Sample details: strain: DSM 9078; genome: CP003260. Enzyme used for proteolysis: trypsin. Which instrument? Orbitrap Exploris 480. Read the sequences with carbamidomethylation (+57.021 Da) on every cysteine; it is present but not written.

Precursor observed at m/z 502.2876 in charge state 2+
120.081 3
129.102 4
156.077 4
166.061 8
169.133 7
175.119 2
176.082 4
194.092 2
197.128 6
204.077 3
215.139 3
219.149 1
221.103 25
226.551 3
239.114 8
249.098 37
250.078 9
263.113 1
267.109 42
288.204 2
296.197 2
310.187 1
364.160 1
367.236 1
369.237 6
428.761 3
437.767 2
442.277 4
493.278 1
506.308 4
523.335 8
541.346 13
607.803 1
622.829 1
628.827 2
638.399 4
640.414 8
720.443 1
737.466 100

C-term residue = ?
Valine (V)

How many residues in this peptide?
Residue count: 9.

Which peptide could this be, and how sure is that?
EHPVVARPV
Posterior probability: 99%

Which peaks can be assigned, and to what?
y7 (737.466) | b2 (267.109) | b2-H2O (249.098) | y5 (541.346) | y6 (640.414) | internal PVVAR (523.335) | a2 (239.114) | y2-H2O (197.128) | y7²⁺ (369.237) | y4 (442.277) | y2 (215.139) | internal PVV (296.197) | y8²⁺ (437.767) | y7-NH3 (720.443) | prec-H2O²⁺ (493.278) | b3 (364.160) | internal PVVA (367.236)

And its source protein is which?
Glycosyltransferase (Ferpe_0502, H9UAU7), residues 329 to 337.

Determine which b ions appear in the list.
b2 and b3.